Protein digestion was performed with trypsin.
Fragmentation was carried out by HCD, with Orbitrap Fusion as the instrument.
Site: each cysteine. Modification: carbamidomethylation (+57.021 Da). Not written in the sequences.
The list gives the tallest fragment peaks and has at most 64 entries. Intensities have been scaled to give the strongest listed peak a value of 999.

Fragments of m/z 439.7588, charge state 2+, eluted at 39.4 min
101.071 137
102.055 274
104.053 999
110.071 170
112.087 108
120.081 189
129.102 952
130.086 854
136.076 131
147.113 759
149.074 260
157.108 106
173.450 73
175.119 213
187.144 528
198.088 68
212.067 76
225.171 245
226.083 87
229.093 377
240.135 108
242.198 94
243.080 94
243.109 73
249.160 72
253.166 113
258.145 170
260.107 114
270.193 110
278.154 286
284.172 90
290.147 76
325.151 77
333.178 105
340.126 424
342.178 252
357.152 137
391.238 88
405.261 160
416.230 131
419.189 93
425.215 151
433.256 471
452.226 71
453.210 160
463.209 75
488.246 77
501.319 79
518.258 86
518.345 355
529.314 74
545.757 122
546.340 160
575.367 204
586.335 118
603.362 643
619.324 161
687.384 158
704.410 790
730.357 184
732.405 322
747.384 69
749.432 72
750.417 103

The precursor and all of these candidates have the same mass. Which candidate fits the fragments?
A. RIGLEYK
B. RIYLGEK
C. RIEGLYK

It's B: RIYLGEK. Matched fragment ions of the b and y series: 3 for A, 7 for B and 3 for C.

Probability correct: 0.99
Peaks accounted for: imm(E) at 102.06; imm(R-NH3) at 112.09; y1-H2O+ at 129.10; y1-NH3+ at 130.09; imm(Y) at 136.08; y1+ at 147.11; a2+ at 242.20; b2-NH3+ at 253.17; y2-H2O+ at 258.15; b2+ at 270.19; y3+ at 333.18; a3+ at 405.26; b3-NH3+ at 416.23; b3+ at 433.26; a4+ at 518.35; b4-NH3+ at 529.31; b4+ at 546.34; a5+ at 575.37; b5-NH3+ at 586.34; b5+ at 603.36; a6+ at 704.41; b6+ at 732.41